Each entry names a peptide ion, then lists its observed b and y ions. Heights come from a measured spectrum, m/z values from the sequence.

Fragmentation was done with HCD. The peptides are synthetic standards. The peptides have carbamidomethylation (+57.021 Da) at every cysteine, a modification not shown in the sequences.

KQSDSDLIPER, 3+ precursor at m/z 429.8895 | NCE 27
BEGIN PEAKS
1. 175.12 ; intensité 13 y1
2. 201.11 ; intensité 15 y3^2
3. 257.16 ; intensité 1 b2
4. 257.65 ; intensité 1 y4^2
5. 273.63 ; intensité 1 b5^2
6. 304.16 ; intensité 4 y2
7. 331.14 ; intensité 1 b6^2
8. 344.19 ; intensité 1 b3
9. 387.69 ; intensité 1 b7^2
10. 401.21 ; intensité 100 y3
11. 459.22 ; intensité 2 b4
12. 514.30 ; intensité 8 y4
13. 546.25 ; intensité 1 b5
14. 627.38 ; intensité 2 y5
15. 661.28 ; intensité 23 b6
16. 742.41 ; intensité 1 y6
17. 774.36 ; intensité 40 b7
18. 887.45 ; intensité 1 b8
END PEAKS

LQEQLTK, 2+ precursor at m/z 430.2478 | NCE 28
BEGIN PEAKS
1. 147.11 ; intensité 9 y1
2. 242.15 ; intensité 32 b2
3. 248.16 ; intensité 16 y2
4. 361.24 ; intensité 10 y3
5. 371.19 ; intensité 7 b3
6. 373.71 ; intensité 8 y6^2
7. 489.30 ; intensité 10 y4
8. 499.25 ; intensité 4 b4
9. 612.34 ; intensité 1 b5
10. 618.35 ; intensité 100 y5
11. 746.40 ; intensité 51 y6
END PEAKS

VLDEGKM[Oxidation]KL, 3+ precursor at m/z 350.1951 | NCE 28
BEGIN PEAKS
1. 132.10 ; intensité 14 y1
2. 213.16 ; intensité 10 b2
3. 260.20 ; intensité 11 y2
4. 296.68 ; intensité 16 y5^2
5. 328.19 ; intensité 4 b3
6. 361.20 ; intensité 27 y6^2
7. 407.23 ; intensité 21 y3
8. 418.71 ; intensité 100 y7^2
9. 475.25 ; intensité 85 y8^2
10. 535.33 ; intensité 5 y4
11. 592.35 ; intensité 54 y5
12. 721.39 ; intensité 35 y6
13. 836.42 ; intensité 59 y7
END PEAKS

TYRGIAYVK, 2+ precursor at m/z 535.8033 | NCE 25
BEGIN PEAKS
1. 147.11 ; intensité 100 y1
2. 246.18 ; intensité 42 y2
3. 265.12 ; intensité 2 b2
4. 331.68 ; intensité 1 b6^2
5. 403.75 ; intensité 1 y7^2
6. 409.24 ; intensité 10 y3
7. 413.22 ; intensité 18 b7^2
8. 421.22 ; intensité 5 b3
9. 462.75 ; intensité 7 b8^2
10. 478.24 ; intensité 1 b4
11. 480.28 ; intensité 6 y4
12. 485.28 ; intensité 2 y8^2
13. 591.32 ; intensité 7 b5
14. 593.37 ; intensité 1 y5
15. 650.39 ; intensité 5 y6
16. 662.36 ; intensité 25 b6
17. 806.49 ; intensité 1 y7
18. 825.43 ; intensité 80 b7
19. 924.49 ; intensité 82 b8
END PEAKS

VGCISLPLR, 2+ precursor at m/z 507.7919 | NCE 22
BEGIN PEAKS
1. 157.10 ; intensité 4 b2
2. 175.12 ; intensité 3 y1
3. 288.20 ; intensité 1 y2
4. 317.13 ; intensité 49 b3
5. 385.26 ; intensité 36 y3
6. 429.75 ; intensité 51 y7^2
7. 430.21 ; intensité 10 b4
8. 458.26 ; intensité 6 y8^2
9. 498.34 ; intensité 20 y4
10. 517.24 ; intensité 5 b5
11. 585.37 ; intensité 100 y5
12. 630.33 ; intensité 8 b6
13. 698.46 ; intensité 44 y6
14. 840.46 ; intensité 1 b8
15. 858.49 ; intensité 9 y7
16. 915.51 ; intensité 21 y8
END PEAKS

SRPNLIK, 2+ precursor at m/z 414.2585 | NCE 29
BEGIN PEAKS
1. 147.11 ; intensité 36 y1
2. 228.12 ; intensité 3 b4^2
3. 244.14 ; intensité 5 b2
4. 244.17 ; intensité 2 y4^2
5. 260.20 ; intensité 8 y2
6. 284.66 ; intensité 6 b5^2
7. 292.69 ; intensité 1 y5^2
8. 455.24 ; intensité 37 b4
9. 568.32 ; intensité 100 b5
10. 584.38 ; intensité 7 y5
11. 681.40 ; intensité 32 b6
END PEAKS

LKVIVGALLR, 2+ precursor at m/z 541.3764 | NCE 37
BEGIN PEAKS
1. 175.12 ; intensité 16 y1
2. 242.19 ; intensité 30 b2
3. 288.20 ; intensité 2 y2
4. 341.25 ; intensité 26 b3
5. 401.29 ; intensité 2 y3
6. 454.34 ; intensité 2 b4
7. 472.32 ; intensité 4 y4
8. 484.83 ; intensité 5 y9^2
9. 529.35 ; intensité 36 y5
10. 628.41 ; intensité 48 y6
11. 741.50 ; intensité 73 y7
12. 840.57 ; intensité 100 y8
13. 968.66 ; intensité 3 y9
END PEAKS

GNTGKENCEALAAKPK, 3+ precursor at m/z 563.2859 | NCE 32
BEGIN PEAKS
1. 147.11 ; intensité 19 y1
2. 172.07 ; intensité 35 b2
3. 244.17 ; intensité 62 y2
4. 314.21 ; intensité 12 y6^2
5. 372.26 ; intensité 16 y3
6. 443.30 ; intensité 33 y4
7. 514.33 ; intensité 100 y5
8. 531.22 ; intensité 14 b10^2
9. 623.28 ; intensité 10 b12^2
10. 627.42 ; intensité 64 y6
11. 698.46 ; intensité 48 y7
12. 708.37 ; intensité 28 y13^2
13. 758.89 ; intensité 38 y14^2
14. 861.35 ; intensité 13 b8
15. 1061.43 ; intensité 18 b10
END PEAKS

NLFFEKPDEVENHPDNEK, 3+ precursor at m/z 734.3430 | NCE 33
BEGIN PEAKS
1. 147.11 ; intensité 29 y1
2. 228.13 ; intensité 79 b2
3. 370.17 ; intensité 12 y6^2
4. 375.20 ; intensité 60 b3
5. 390.20 ; intensité 25 y3
6. 427.19 ; intensité 7 y7^2
7. 496.25 ; intensité 3 b8^2
8. 505.23 ; intensité 10 y4
9. 541.25 ; intensité 5 y9^2
10. 602.28 ; intensité 100 y5
11. 651.31 ; intensité 7 b5
12. 711.81 ; intensité 43 y12^2
13. 739.34 ; intensité 14 y6
14. 775.86 ; intensité 26 y13^2
15. 840.38 ; intensité 7 y14^2
16. 853.38 ; intensité 15 y7
17. 913.91 ; intensité 21 y15^2
18. 982.42 ; intensité 12 y8
19. 987.45 ; intensité 27 y16^2
20. 1081.49 ; intensité 9 y9
21. 1120.53 ; intensité 6 b9
22. 1422.61 ; intensité 34 y12
END PEAKS

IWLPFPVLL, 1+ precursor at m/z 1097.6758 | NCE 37
BEGIN PEAKS
1. 132.10 ; intensité 2 y1
2. 245.19 ; intensité 54 y2
3. 300.17 ; intensité 100 b2
4. 344.25 ; intensité 4 y3
5. 413.25 ; intensité 24 b3
6. 441.31 ; intensité 43 y4
7. 510.31 ; intensité 8 b4
8. 588.38 ; intensité 7 y5
9. 657.38 ; intensité 2 b5
10. 685.43 ; intensité 2 y6
END PEAKS

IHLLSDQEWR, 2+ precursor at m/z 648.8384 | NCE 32
BEGIN PEAKS
1. 175.12 ; intensité 6 y1
2. 251.15 ; intensité 87 b2
3. 361.20 ; intensité 14 y2
4. 364.23 ; intensité 41 b3
5. 477.32 ; intensité 4 b4
6. 490.24 ; intensité 2 y3
7. 592.30 ; intensité 45 y9^2
8. 618.30 ; intensité 16 y4
9. 733.33 ; intensité 6 y5
10. 820.36 ; intensité 30 y6
11. 933.44 ; intensité 63 y7
12. 936.48 ; intensité 3 b8
13. 1046.53 ; intensité 100 y8
14. 1183.59 ; intensité 1 y9
END PEAKS